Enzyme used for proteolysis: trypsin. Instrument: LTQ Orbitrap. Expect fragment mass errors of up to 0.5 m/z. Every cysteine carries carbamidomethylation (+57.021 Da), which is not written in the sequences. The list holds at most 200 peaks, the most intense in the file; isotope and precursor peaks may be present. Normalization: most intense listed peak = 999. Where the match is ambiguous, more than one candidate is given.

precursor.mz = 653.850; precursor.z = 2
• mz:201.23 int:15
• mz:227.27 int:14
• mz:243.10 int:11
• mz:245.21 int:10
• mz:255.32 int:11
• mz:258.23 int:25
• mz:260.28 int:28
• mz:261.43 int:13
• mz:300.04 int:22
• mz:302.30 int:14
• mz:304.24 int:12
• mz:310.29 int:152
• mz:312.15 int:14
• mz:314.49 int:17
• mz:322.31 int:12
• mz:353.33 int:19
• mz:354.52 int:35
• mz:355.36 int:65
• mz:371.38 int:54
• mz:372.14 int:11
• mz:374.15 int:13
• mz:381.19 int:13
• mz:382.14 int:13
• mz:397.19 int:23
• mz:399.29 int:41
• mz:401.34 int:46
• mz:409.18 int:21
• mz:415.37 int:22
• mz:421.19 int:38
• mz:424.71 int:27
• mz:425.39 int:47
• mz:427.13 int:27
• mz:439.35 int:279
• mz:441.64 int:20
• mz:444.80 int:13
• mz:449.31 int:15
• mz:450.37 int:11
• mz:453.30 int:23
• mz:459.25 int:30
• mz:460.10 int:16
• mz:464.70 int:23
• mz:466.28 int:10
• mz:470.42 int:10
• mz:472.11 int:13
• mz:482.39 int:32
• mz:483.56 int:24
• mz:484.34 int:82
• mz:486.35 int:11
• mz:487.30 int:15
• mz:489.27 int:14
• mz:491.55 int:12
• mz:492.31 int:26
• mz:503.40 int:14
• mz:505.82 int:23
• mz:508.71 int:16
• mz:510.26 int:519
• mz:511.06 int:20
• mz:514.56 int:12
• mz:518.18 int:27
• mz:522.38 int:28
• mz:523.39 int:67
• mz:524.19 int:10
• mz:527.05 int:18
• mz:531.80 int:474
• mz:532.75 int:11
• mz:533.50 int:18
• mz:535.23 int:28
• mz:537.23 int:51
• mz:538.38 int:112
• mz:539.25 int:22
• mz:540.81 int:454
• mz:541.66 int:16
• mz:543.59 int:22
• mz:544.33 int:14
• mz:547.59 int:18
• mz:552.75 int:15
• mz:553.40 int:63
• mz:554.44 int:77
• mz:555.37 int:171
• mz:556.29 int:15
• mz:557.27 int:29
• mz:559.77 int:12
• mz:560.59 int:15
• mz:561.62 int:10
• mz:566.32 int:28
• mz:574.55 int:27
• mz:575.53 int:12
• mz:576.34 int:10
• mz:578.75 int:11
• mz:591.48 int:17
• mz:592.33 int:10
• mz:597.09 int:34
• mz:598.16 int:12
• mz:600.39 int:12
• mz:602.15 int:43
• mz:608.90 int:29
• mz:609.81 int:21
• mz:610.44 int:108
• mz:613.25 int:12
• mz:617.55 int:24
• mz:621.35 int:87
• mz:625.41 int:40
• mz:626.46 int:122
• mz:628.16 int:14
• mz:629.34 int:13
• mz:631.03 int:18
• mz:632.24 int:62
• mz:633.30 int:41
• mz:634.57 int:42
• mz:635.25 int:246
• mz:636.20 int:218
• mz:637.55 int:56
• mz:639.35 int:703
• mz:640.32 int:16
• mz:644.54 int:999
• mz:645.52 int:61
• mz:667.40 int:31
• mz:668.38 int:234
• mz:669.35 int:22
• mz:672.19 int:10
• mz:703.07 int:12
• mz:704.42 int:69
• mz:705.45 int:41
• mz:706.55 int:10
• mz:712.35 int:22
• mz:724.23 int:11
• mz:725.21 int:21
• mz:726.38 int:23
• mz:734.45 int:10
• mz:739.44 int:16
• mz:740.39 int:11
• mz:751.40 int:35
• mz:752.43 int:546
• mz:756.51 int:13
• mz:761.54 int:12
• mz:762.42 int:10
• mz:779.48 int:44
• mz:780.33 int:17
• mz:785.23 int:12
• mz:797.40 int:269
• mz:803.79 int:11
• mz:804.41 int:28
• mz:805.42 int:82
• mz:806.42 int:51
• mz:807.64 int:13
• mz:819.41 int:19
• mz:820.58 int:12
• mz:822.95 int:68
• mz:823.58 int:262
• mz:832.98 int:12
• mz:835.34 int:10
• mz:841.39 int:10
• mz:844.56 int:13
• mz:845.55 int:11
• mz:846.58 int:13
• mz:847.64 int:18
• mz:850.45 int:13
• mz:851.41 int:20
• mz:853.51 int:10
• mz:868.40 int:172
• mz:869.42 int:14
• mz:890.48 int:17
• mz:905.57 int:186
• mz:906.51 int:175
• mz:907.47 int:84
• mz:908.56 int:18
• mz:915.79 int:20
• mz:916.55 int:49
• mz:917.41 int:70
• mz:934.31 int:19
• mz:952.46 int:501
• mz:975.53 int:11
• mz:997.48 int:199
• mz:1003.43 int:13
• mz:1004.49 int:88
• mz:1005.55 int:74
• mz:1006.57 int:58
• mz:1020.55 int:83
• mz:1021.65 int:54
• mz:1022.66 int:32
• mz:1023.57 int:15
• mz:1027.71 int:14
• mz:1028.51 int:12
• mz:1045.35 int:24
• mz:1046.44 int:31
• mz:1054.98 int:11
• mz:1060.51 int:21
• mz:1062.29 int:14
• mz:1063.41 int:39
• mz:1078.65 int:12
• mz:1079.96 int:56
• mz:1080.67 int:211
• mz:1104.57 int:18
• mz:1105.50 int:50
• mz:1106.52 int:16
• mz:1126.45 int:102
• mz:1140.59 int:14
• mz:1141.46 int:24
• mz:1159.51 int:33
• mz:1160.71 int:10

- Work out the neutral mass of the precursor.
  1305.685 Da, the result of (m/z minus 1.00728) times 2.

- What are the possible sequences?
  LLQEALEAEER[Label:13C(6)]
Chance of being right: 0.99
Could also be: n/a

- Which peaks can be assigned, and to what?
  310.29: y_2, 355.36: b_3, 421.19: y_3-H2O, 439.35: y_3, 484.34: b_4, 492.31: y_4-H2O, 510.26: y_4, 511.06: y_4 13C, 531.80: y_9-H2O 2+, 537.23: b_5-H2O, 538.38: b_5-NH3, 539.25: b_5-NH3 13C, 540.81: y_9 2+, 555.37: b_5, 556.29: b_5 13C, 621.35: y_5-H2O, 639.35: y_5, 640.32: y_5 13C, 644.54: parent-H2O 2+, 668.38: b_6, 669.35: b_6 13C, 752.43: y_6, 779.48: b_7-H2O, 780.33: b_7-H2O 13C, 797.40: b_7, 805.42: y_7-H2O, 823.58: y_7, 851.41: b_8-NH3, 868.40: b_8, 869.42: b_8 13C, 952.46: y_8, 997.48: b_9, 1080.67: y_9, 1126.45: b_10